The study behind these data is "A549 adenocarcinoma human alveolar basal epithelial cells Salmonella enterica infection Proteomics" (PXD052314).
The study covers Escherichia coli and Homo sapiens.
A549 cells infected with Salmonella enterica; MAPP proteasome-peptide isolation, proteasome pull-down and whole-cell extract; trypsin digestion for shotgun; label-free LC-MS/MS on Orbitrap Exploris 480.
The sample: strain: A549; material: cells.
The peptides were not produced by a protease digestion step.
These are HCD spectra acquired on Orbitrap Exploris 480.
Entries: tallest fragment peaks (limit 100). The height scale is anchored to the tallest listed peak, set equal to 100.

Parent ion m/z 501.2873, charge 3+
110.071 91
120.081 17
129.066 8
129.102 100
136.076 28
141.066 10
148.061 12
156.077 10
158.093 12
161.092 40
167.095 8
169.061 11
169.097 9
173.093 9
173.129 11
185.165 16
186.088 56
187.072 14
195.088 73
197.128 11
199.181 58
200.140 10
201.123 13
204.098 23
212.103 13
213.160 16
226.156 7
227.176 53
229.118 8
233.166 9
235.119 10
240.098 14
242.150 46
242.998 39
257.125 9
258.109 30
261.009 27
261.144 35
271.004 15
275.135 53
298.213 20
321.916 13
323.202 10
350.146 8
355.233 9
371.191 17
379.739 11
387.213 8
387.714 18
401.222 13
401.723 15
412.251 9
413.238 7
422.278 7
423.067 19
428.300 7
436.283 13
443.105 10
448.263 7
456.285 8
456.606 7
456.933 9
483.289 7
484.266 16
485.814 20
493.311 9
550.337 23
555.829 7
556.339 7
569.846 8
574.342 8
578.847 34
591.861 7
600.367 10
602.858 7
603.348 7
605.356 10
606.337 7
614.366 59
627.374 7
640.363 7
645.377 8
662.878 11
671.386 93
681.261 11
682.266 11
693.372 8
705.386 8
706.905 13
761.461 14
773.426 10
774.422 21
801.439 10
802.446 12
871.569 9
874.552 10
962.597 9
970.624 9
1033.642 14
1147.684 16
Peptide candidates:
#1 HGPPKKILVEGANAA	0.99
Modifications: none | Molecular formula: C67H112N20O19 | Explained intensity: 34% | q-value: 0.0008
Peak labels:
110.071 → imm(H)
161.092 → y2
167.095 → a2
195.088 → b2
257.125 → y3-H2O
258.109 → y3-NH3
275.135 → y3
379.739 → b7^2
436.283 → b8^2
485.814 → b9^2
550.337 → b10^2
569.846 → b11-H2O^2
578.847 → b11^2
605.356 → b12-H2O^2
614.366 → b12^2
627.374 → b6-H2O
662.878 → b13-NH3^2
671.386 → b13^2
706.905 → b14^2
970.624 → b9